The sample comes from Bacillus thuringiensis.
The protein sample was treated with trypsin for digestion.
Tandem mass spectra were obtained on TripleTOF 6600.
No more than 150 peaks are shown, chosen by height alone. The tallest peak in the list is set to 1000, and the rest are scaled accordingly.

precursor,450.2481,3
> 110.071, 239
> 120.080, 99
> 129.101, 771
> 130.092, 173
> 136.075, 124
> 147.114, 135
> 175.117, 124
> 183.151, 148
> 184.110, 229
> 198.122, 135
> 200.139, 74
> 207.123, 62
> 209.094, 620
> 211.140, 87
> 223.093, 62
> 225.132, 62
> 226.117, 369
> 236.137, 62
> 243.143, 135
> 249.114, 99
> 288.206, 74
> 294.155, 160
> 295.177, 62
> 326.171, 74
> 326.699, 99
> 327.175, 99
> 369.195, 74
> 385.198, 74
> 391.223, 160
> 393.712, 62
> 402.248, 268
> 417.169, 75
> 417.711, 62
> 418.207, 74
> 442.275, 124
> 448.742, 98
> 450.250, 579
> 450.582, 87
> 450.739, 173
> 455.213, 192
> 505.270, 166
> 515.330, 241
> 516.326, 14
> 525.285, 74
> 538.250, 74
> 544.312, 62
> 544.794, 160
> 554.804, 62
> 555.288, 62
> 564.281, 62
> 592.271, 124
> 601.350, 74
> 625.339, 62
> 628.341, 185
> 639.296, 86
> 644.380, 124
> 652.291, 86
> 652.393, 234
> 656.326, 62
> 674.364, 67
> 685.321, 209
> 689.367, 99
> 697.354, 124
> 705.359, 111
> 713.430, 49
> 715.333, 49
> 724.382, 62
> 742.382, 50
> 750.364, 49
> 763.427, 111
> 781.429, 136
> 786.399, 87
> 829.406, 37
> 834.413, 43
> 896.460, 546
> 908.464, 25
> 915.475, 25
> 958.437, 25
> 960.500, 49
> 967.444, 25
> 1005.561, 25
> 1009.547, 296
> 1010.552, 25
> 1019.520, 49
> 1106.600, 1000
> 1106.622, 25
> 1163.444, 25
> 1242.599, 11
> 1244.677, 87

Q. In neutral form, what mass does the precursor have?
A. 1347.722 Da, which is the difference m/z − 1.00728 multiplied by 3.

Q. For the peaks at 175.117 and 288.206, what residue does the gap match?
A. Gap of 113.089 observed, consistent with residue mass 113.084 for leucine or isoleucine (L/I).

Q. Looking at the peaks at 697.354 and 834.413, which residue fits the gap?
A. Here the gap is 137.059, a match for histidine (H) with its residue mass of 137.059.

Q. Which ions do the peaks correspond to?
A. imm H at 110.071, y(1) at 175.117, b(2)-H2O at 225.132, b(2)-NH3 at 226.117, b(2) at 243.143, y(2) at 288.206, int PLD at 326.171, y(5)++ at 326.699, y(6)++ at 391.223, y(3) at 402.248, b(7)++ at 417.711, precursor+++ at 450.250, precursor+++ M+1 at 450.582, int PLDE at 455.213, y(8)++ at 505.270, y(4) at 515.330, y(9)-H2O++ at 544.794, int PLDEH at 592.271, y(5) at 652.393, b(6) at 697.354, int PLDEHI at 705.359, y(6)-H2O at 763.427, y(6) at 781.429, b(7) at 834.413, y(7) at 896.460, y(8) at 1009.547, y(8) M+1 at 1010.552, y(9) at 1106.600

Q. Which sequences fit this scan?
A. NKPLDEHINLR, probability 99%